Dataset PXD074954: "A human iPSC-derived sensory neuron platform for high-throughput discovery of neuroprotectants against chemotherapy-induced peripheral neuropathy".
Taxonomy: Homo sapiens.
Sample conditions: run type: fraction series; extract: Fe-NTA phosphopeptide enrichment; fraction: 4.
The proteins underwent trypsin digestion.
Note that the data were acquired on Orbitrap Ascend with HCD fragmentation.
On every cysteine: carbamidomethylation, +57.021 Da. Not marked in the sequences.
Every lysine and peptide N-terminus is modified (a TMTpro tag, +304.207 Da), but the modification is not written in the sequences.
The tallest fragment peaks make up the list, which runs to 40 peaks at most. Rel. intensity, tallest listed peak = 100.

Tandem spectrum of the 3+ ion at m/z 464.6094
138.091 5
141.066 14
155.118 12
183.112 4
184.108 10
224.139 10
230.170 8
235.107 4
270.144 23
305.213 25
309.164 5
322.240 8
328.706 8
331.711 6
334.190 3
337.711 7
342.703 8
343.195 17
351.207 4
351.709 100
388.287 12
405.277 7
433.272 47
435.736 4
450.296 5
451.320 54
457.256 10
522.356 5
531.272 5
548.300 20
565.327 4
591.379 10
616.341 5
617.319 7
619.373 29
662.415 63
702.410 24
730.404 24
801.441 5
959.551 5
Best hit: QAEPNPK
ID confidence: tentative
Neutral mass: 1390.806 Da
Matched peaks:
- intact tag, 305.213
- y_3^2, 331.711
- a_1, 405.277
- b_1, 433.272
- y_1, 451.320
- y_3, 662.415
- a_4, 702.410
- b_4, 730.404
- y_6, 959.551